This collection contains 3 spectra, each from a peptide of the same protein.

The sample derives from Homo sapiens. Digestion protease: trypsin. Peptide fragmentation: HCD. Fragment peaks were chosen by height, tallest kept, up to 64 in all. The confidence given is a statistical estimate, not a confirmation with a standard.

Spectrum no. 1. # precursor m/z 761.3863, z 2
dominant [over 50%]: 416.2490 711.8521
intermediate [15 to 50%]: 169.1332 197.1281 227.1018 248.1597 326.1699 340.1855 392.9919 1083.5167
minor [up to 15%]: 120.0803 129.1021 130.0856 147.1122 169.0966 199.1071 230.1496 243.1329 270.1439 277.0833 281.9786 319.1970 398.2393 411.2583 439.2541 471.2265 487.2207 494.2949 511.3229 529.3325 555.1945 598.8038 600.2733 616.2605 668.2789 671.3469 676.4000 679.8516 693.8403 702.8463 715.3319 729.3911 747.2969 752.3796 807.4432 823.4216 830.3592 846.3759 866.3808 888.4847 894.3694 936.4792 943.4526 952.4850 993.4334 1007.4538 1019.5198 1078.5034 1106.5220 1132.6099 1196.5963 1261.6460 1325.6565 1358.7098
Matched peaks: 120.0803 (Imm-F), 129.1021 (y1-H2O+), 130.0856 (y1-NH3+), 147.1122 (y1+), 169.0966 (int(PA)), 169.1332 (a2+), 197.1281 (b2+), 199.1071 (int(PE-CO)), 227.1018 (int(PE)), 230.1496 (y2-H2O+), 243.1329 (int(EL)), 248.1597 (y2+), 270.1439 (int(PAT)), 277.0833 (int(M(ox)E)), 319.1970 (y3+), 326.1699 (b3+), 340.1855 (int(PEL)), 398.2393 (y4-H2O+), 411.2583 (a4+), 416.2490 (y4+), 439.2541 (b4+), 487.2207 (int(PELM(ox))), 511.3229 (y5-H2O+), 529.3325 (y5+), 555.1945 (int(M(ox)EMF)), 598.8038 (y10++), 616.2605 (int(PELM(ox)E)), 676.4000 (y6+), 679.8516 (y12-CH4SO++), 702.8463 (y12-H2O++), 711.8521 (y12++), 715.3319 (b6+), 729.3911 (precursor-CH4SO++), 752.3796 (precursor-H2O++), 807.4432 (y7+), 846.3759 (b7+), 936.4792 (y8+), 993.4334 (b8+), 1019.5198 (y9-CH4SO+), 1083.5167 (y9+), 1106.5220 (b9+), 1132.6099 (y10-CH4SO+), 1196.5963 (y10+), 1261.6460 (y11-CH4SO+)
Ranking:
- VPELM(ox)EMFLPATK - confident

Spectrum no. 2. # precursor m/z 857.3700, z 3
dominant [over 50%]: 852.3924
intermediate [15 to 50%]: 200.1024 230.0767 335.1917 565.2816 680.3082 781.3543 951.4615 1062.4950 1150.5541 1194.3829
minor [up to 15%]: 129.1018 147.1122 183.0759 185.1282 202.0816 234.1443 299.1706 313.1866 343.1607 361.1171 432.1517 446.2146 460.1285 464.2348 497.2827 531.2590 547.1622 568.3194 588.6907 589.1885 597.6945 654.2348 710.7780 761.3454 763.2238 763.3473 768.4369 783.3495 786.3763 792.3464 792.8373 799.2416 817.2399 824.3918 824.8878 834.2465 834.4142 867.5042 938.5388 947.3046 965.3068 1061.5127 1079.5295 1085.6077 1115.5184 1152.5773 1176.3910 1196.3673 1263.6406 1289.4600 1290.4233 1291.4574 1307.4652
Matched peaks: 129.1018 (y1-H2O+), 147.1122 (y1+), 185.1282 (int(LA)), 200.1024 (int(AQ)), 202.0816 (a2+), 230.0767 (b2+), 234.1443 (y2+), 299.1706 (int(AQV)), 313.1866 (int(LAQ)), 335.1917 (y3+), 343.1607 (int(NDI)), 361.1171 (int(MND)), 432.1517 (int(AMND)), 460.1285 (b4+), 464.2348 (y4+), 531.2590 (y10-H2O++), 547.1622 (b5+), 565.2816 (y5+), 680.3082 (y6+), 763.3473 (y7-H2O+), 781.3543 (y7+), 817.2399 (b8-NH3+), 852.3924 (y8+), 947.3046 (b9-H2O+), 951.4615 (y9+), 965.3068 (b9+), 1061.5127 (y10-H2O+), 1062.4950 (y10-NH3+), 1150.5541 (y11+), 1194.3829 (b11+), 1263.6406 (y12+), 1289.4600 (b12-H2O+), 1307.4652 (b12+)
Ranking:
- NDDDSSEAMNDILAQVATN(deam)TETSK - confident

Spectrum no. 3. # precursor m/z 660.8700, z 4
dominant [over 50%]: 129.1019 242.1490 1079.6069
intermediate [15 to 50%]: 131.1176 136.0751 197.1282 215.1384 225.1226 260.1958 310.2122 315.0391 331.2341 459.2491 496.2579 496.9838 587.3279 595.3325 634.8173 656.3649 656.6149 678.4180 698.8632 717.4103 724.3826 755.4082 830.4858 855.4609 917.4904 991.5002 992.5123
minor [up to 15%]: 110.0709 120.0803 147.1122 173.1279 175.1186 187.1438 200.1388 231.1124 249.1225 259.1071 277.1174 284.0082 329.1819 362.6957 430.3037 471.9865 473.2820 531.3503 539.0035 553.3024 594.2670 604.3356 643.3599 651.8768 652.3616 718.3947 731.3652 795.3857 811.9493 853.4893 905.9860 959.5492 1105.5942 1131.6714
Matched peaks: 110.0709 (Imm-H), 136.0751 (Imm-Y), 175.1186 (y1+), 200.1388 (a2+), 329.1819 (int(TVQ)), 362.6957 (y6++), 473.2820 (y4+), 587.3279 (y5+), 604.3356 (y16+++), 634.8173 (y11++), 656.3649 (precursor-H2O++++), 656.6149 (precursor-NH3++++), 698.8632 (y12++), 717.4103 (b6+), 724.3826 (y6+), 755.4082 (y13++), 811.9493 (y14++), 830.4858 (b7+), 855.4609 (y15++), 905.9860 (y16++)
Ranking:
- NIRYVALTSLLKTVQTDHNAVQR - confident

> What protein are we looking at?
AP-1 complex subunit gamma-1 (AP1G1, O43747).

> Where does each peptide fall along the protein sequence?
VPELMEMFLPATK (168-180), NDDDSSEAMNDILAQVATNTETSK (259-282), NIRYVALTSLLKTVQTDHNAVQR (323-345).

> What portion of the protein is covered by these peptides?
The coverage comes to 60 of 822 residues, or 7%.